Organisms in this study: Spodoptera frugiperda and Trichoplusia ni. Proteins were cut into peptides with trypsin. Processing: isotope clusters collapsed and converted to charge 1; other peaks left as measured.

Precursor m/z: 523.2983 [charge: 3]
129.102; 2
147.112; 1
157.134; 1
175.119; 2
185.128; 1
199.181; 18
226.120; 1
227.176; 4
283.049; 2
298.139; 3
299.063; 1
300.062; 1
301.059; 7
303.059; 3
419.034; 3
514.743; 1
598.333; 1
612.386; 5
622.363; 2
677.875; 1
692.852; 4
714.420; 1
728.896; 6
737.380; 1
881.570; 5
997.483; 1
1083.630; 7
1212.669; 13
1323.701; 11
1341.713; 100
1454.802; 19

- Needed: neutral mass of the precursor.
  From (m/z − 1.00728) × 3 we get 1566.873 Da.

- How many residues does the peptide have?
  A total of 14 residues.

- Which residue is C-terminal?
  Arginine, R.

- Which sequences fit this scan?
  LIEESDRLPAVIGR
ID confidence: secure, 99%

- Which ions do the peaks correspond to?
  y12 at 1341.713, y13 at 1454.802, a2 at 199.181, y11 at 1212.669, y12-H2O at 1323.701, y10 at 1083.630, y8 at 881.570, y6 at 612.386, b2 at 227.176, y1 at 175.119, y11-NH3²⁺ at 598.333